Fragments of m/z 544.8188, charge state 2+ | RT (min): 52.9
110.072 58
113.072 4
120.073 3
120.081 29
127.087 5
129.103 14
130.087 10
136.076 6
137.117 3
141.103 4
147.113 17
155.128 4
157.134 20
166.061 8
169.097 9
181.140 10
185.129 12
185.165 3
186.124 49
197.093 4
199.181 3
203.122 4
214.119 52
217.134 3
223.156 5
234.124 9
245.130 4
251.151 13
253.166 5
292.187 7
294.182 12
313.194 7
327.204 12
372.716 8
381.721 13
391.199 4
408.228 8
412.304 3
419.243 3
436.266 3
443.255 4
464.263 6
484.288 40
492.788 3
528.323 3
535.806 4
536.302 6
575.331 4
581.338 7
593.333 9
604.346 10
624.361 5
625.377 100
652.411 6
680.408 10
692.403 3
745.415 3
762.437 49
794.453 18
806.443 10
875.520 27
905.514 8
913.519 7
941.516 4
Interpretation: NVIHPFLSR[Label:13C(6)]
How sure: 98%
Competing matches: n/a
Formula: C44[13C]6H79N15O12
Intensity explained: 58%
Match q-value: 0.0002
Species: Homo sapiens
Order not shown by the fragments: N1-V2, F6-S8
Peak identities:
110.072 58 imm. H
113.072 4 unknown
120.073 3 unknown
120.081 29 imm. F
127.087 5 unknown
129.103 14 unknown
130.087 10 unknown
136.076 6 unknown
137.117 3 unknown
141.103 4 unknown
147.113 17 unknown
155.128 4 unknown
157.134 20 unknown
166.061 8 unknown
169.097 9 unknown
181.140 10 y1
185.129 12 unknown
185.165 3 unknown
186.124 49 a2
197.093 4 b2-NH3
199.181 3 unknown
203.122 4 unknown
214.119 52 b2
217.134 3 internal PF-CO
223.156 5 internal IH-CO
234.124 9 unknown
245.130 4 internal PF
251.151 13 internal IH
253.166 5 unknown
292.187 7 unknown
294.182 12 unknown
313.194 7 y5²⁺
327.204 12 b3
372.716 8 y6-H2O²⁺
381.721 13 y6²⁺
391.199 4 unknown
408.228 8 unknown
412.304 3 unknown
419.243 3 unknown
436.266 3 a4
443.255 4 unknown
464.263 6 b4
484.288 40 unknown
492.788 3 unknown
528.323 3 y4
535.806 4 unknown
536.302 6 p-NH3²⁺
575.331 4 unknown
581.338 7 unknown
593.333 9 unknown
604.346 10 unknown
624.361 5 unknown
625.377 100 y5
652.411 6 unknown
680.408 10 unknown
692.403 3 unknown
745.415 3 y6-NH3
762.437 49 y6
794.453 18 unknown
806.443 10 unknown
875.520 27 y7
905.514 8 unknown
913.519 7 unknown
941.516 4 unknown

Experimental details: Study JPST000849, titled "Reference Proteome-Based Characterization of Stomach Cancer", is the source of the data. The sample originates from Homo sapiens. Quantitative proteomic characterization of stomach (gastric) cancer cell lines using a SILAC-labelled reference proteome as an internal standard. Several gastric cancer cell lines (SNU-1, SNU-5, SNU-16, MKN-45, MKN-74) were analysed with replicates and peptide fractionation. Recorded for this sample: strain: SNU-1; material: cells; health: stomach cancer; fraction: fraction 7. The digesting enzyme was trypsin. Spectra were acquired by HCD fragmentation; the instrument was Q Exactive.